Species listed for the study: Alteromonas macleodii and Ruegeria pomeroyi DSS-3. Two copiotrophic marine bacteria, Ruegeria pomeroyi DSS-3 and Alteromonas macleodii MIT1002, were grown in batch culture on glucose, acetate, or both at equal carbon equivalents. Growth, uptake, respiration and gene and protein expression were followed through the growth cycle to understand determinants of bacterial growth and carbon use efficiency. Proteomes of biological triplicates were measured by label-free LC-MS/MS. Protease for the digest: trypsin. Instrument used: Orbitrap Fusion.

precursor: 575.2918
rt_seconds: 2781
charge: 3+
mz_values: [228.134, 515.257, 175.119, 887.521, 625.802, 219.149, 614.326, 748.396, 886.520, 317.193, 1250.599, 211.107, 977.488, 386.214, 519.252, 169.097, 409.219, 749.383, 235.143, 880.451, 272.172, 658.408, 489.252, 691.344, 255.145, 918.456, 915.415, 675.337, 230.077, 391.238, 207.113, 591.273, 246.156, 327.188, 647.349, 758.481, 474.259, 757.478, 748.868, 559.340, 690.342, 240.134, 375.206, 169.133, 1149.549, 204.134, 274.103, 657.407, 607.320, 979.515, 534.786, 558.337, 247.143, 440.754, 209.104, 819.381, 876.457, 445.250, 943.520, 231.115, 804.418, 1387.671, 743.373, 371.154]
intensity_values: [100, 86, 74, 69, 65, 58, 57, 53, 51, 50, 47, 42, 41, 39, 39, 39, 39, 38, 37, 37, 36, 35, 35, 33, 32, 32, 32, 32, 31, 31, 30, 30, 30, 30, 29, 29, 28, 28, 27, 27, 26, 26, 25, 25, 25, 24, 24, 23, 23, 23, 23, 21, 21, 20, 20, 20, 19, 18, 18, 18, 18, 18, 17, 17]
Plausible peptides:
  VQFVTGDTQTKSDAAR - confident
Chemical formula: C72H118N22O27; Theoretical neutral mass: 1722.8537 Da; Bond coverage: 12 of 15; Organism: Ruegeria pomeroyi; Residues the ladder does not order: V1-Q2, G6-D7, S12-D13
Annotation:
228.13: b2
175.12: y1
625.80: y12++
614.33: b6-H2O
748.40: y7
317.19: y3
1250.60: y12
211.11: b2-NH3
519.25: y5
489.25: y9++
675.34: y13++
246.16: y2
647.35: y6
748.87: y14++
375.21: b3
1149.55: y11
274.10: internal-TGD
876.46: y8